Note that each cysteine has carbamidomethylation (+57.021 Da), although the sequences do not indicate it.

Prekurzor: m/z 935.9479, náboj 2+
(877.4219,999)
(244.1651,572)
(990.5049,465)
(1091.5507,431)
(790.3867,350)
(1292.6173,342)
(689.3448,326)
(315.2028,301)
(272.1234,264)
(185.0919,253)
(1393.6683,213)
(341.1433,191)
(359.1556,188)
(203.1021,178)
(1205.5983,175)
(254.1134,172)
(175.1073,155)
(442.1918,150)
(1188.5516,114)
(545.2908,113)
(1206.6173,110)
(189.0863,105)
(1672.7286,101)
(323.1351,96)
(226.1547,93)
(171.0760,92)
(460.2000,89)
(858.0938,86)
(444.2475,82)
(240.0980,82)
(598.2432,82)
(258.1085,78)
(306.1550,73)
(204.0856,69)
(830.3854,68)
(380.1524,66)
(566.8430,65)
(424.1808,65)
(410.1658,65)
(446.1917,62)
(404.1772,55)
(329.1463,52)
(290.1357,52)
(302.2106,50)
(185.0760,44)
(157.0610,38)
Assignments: 244.1651 = y2 | 315.2028 = y3 | 444.2475 = y4 | 545.2908 = y5 | 689.3448 = y7 | 790.3867 = y8 | 877.4219 = y9 | 990.5049 = y10 | 1091.5507 = y11 | 1205.5983 = y12 | 1292.6173 = y13 | 1393.6683 = y14 | 203.1021 = b2 | 290.1357 = b3 | 226.1547 = y2-H2O | 1188.5516 = y12-NH3 | 185.0919 = b2-H2O | 272.1234 = b3-H2O | 359.1556 = b4-H2O | 460.2000 = b5-H2O | 175.1073 = a2 | 171.0760 = int. TS-H2O | 189.0863 = int. TS | 404.1772 = int. TTSN
Candidates, best first: {"TTSSTTSNTLSTGSTEAPK": 0.99}
PTMs: none; Monoisotopic mass: 1869.8803 Da; Precursor mass error: +0.5 ppm; Matched intensity: 76%; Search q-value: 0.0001; From protein: SHSP domain-containing protein (g.15390, A0A1B6FH32); Precursor neutral mass: 1869.881 Da

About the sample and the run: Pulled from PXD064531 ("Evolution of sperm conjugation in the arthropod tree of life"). Recorded for this sample: organism: Cuerna striata; material: spermatostyles (pooled from several males); extract: SDS-PAGE gel slice, in-gel tryptic digest; fraction: gel slice 3. Cleaved with trypsin. Data acquired on Orbitrap Fusion Lumos.